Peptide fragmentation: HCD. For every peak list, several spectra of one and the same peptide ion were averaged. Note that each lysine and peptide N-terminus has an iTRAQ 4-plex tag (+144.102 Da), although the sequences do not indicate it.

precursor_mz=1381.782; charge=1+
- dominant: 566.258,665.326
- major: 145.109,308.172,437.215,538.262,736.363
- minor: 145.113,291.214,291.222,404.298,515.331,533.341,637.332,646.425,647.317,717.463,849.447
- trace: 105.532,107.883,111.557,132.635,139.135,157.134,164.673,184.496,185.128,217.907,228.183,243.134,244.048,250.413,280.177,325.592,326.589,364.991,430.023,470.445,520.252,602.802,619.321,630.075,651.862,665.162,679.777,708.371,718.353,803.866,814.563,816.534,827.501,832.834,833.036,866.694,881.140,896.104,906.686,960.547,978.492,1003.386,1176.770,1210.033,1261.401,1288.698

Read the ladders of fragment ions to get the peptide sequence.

Precursor at m/z 1381.782 and 1+, hence neutral mass 1380.775 Da.

The y series goes from the C-terminus, and its starting value is water plus a proton (19.018):
y1 291.214: +272.196 = K(+144.10)
y2 404.298: +113.084 = L/I
y3 533.341: +129.043 = E
y4 646.425: +113.084 = L/I
y5 717.463: +71.038 = A
y6 816.534: +99.071 = V
From the last y ion to the intact peptide (MH+): 565.25 = a stretch of undetermined residues

The b series is read from the N-terminus and starts from a proton (1.007):
b1 308.172: +307.165 = Y with the terminal +144.10
b2 437.215: +129.043 = E
b3 566.258: +129.043 = E
b4 665.326: +99.068 = V
b5 736.363: +71.037 = A
b6 849.447: +113.084 = L/I
b7 978.492: +129.045 = E
Delta mass, final b ion to full peptide (MH+ minus water): 385.28 = a gap that could be K(+144.10) + L/I

The sequence assigned to this spectrum is YEEVALEIK, and its computed mass is 1380.774 Da. Telling L from I takes more than these masses.

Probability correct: 99%
Labelled peaks: 145.109 intact tag; 157.134 int AL-CO; 185.128 int AL; 243.134 int LE; 280.177 a1; 291.214 y1; 308.172 b1; 404.298 y2; 437.215 b2; 515.331 y3-H2O; 533.341 y3; 538.262 a3; 566.258 b3; 637.332 a4; 646.425 y4; 647.317 b4-H2O; 665.326 b4; 708.371 a5; 717.463 y5; 718.353 b5-H2O; 736.363 b5; 816.534 y6; 849.447 b6; 978.492 b7